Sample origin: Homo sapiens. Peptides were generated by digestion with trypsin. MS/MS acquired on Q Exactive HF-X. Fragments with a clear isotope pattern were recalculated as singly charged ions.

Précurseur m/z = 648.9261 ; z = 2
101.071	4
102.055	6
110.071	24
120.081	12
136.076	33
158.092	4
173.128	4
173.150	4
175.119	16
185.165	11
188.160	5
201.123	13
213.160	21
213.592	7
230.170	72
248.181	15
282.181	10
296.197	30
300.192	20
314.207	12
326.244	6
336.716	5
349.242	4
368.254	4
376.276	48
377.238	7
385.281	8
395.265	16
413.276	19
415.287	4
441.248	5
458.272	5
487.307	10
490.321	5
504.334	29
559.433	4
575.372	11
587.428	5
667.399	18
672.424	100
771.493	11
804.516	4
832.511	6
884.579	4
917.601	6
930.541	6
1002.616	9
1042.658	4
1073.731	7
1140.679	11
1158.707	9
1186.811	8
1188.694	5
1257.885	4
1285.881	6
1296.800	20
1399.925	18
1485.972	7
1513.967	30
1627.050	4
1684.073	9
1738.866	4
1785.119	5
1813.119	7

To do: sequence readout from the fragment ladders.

A precursor at m/z 648.9261 with charge 2+ means a neutral mass of 1295.838 Da.

The y-ion series, read from the C-terminus, with a start of 19.018 (water plus a proton):
y1 376.276: +357.258 = K(+229.16)
y2 504.334: +128.058 = Q
y3 575.372: +71.038 = A
y4 672.424: +97.052 = P
y5 771.493: +99.069 = V
y6 884.579: +113.086 = L/I
From: last y ion; to: whole peptide (MH+); difference: 412.27 = a gap (residues unknown)

In the b series, reading runs from the N-terminus and begins at a proton (1.007):
b2 201.123: +200.116 = a gap consistent with L/I + S, or T + V
b3 314.207: +113.084 = L/I
b4 413.276: +99.069 = V

The steps fix [gap 200.116]LVLVPAQK(+229.16), where a mass stands for residues that they leave open. L stands for leucine or isoleucine, which have the same mass.

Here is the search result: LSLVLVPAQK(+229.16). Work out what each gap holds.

LS accounts for the 200.116 gap (calc. 200.116).
Its calculated mass is 1295.838 Da, and the precursor gives 1295.838.

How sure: 99%
Fragment ions: imm Q at 101.071 | a2 at 173.128 | b2 at 201.123 | whole tag at 230.170 | int. SLV-H2O at 282.181 | b3-H2O at 296.197 | int. SLV at 300.192 | b3 at 314.207 | int. LVL at 326.244 | y1 at 376.276 | a4 at 385.281 | b4-H2O at 395.265 | b4 at 413.276 | y2-NH3 at 487.307 | y2 at 504.334 | y3 at 575.372 | y4 at 672.424 | y5 at 771.493 | y6 at 884.579